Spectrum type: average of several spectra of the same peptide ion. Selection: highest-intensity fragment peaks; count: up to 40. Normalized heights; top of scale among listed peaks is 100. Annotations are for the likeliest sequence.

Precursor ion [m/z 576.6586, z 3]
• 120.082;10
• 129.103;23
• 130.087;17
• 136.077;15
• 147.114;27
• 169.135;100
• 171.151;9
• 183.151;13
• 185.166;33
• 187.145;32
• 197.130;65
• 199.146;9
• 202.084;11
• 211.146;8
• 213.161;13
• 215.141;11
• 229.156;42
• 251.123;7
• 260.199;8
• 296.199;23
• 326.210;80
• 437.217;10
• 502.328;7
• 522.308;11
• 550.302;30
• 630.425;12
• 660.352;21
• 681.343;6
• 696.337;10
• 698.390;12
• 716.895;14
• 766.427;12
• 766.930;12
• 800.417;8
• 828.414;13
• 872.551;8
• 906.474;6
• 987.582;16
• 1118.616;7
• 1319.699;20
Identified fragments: 147.114 y1 +K, 260.199 y2 +I, 187.145 y3²⁺ +L, 502.328 y4 +E, 630.425 y5 +K, 872.551 y7 +EI, 987.582 y8 +D, 1118.616 y9 +M, 1319.699 y11 +SN, 660.352 y11²⁺, 716.895 y12²⁺ +I, 766.427 y13²⁺ +V, 197.130 b2 +PV, 296.199 b3 +V, 129.103 y1-H2O, 130.087 y1-NH3, 169.135 a2, 171.151 VV-CO internal, 185.166 VI-CO internal, 199.146 VV internal, 202.084 SN internal, 213.161 VI internal, 766.930 y13²⁺ isotope
Candidate: PVVISNMDEIKELIK
Assignment confidence: almost certain
Modifications: none | Chemical formula: C77H134N18O24S | Theoretical neutral mass: 1726.9539 Da | Cleavages seen: 11 of 14 | Species: Escherichia coli

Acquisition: Organism: Escherichia coli. Peptide fragmentation: HCD.